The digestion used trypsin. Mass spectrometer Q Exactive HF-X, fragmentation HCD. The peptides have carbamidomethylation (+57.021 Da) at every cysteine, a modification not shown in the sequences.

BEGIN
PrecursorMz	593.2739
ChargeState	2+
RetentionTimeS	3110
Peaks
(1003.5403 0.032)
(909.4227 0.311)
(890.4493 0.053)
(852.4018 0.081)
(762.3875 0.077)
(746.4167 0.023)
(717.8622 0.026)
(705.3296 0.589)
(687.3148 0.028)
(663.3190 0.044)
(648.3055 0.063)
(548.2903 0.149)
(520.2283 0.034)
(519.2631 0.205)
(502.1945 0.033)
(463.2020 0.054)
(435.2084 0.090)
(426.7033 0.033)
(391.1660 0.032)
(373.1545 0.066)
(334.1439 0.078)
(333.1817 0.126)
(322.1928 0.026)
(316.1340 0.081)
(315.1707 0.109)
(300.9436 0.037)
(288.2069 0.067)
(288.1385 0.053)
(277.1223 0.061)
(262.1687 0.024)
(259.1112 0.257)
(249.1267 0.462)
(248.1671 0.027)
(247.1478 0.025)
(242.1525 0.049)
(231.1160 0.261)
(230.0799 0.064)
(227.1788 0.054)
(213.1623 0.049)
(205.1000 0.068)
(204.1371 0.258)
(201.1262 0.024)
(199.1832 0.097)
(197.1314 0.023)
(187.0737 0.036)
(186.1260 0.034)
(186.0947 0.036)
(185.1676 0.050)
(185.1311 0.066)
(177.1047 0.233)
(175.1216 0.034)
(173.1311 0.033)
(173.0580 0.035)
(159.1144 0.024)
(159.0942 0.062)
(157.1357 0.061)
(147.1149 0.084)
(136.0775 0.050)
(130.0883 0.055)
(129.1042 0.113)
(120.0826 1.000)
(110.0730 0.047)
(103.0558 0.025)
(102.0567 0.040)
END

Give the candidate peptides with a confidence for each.
EFGFGEWEGK [99%]

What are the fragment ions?
147.1149 y1, 204.1371 y2, 333.1817 y3, 519.2631 y4, 648.3055 y5, 705.3296 y6, 852.4018 y7, 426.7033 y7++, 909.4227 y8, 277.1223 b2, 334.1439 b3, 129.1042 y1-H2O, 130.0883 y1-NH3, 186.1260 y2-H2O, 315.1707 y3-H2O, 687.3148 y6-H2O, 259.1112 b2-H2O, 316.1340 b3-H2O, 463.2020 b4-H2O, 520.2283 b5-H2O, 102.0567 a1, 249.1267 a2, 177.1047 int(FG-CO), 187.0737 int(GE), 205.1000 int(FG), 373.1545 int(GEW), 391.1660 int(GFGE), 120.0826 F immonium, 159.0942 W immonium

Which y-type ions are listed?
y1, y2, y3, y4, y5, y6, y7 and y8.

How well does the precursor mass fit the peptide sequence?
The mass error is +16.4 ppm, as the calculated m/z is 593.2642.

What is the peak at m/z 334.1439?
m/z 334.1439 is identified as b3, representing the first 3 residues (EFG), charge 1+.

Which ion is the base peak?
Assignment for m/z 120.0826: F immonium, i.e. the immonium ion of phenylalanine.